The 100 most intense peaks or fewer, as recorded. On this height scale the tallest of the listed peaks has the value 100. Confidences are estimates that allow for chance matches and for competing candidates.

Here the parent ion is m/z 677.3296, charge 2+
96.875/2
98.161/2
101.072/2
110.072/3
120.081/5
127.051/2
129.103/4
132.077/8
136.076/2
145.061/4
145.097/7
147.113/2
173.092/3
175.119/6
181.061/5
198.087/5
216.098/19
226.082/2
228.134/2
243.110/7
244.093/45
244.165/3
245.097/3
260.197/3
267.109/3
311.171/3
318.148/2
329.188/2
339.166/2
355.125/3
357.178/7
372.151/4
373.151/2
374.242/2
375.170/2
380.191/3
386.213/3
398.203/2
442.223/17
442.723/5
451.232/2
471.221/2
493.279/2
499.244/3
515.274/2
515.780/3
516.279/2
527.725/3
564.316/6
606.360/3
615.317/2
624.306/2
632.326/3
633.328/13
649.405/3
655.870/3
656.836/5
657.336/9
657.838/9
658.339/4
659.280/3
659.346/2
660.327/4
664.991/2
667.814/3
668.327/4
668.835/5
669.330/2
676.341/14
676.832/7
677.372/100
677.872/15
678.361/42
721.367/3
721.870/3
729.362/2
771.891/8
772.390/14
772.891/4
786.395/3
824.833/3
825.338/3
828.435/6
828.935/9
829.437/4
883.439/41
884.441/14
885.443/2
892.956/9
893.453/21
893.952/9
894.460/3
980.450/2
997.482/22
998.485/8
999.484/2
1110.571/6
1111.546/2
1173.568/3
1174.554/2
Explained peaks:
ion	m/z
y1+	175.119
y3+	329.188
y4+	386.213
y7+	729.362
y8+	786.395
y9+	883.439
y9++	442.223
y10+	997.482
y10++	499.244
y11+	1110.571
b2+	244.093
b3+	357.178
b4+	471.221
y10-NH3+	980.450
b2-H2O+	226.082
b3-H2O+	339.166
a1+	145.061
a2+	216.098
precursor-H2O++	668.327
int(IN)	228.134
imm(Q)	101.072
b2+ isotope	245.097
y9++ isotope	442.723
y9+ isotope	884.441
y9+ 2nd isotope	885.443
y10+ isotope	998.485
y10+ 2nd isotope	999.484
ID: D[Carbamidomethyl]AINPGSQQGPGR (35%); [Carbamidomethyl]-DAINPGSQQGPGR (25%); other (40%)
These differ only in where the modification sits.
Observed mass: 1352.645 Da

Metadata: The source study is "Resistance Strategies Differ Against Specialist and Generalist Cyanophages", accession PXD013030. The protease here was trypsin. MS/MS on Q Exactive, fragmentation by HCD.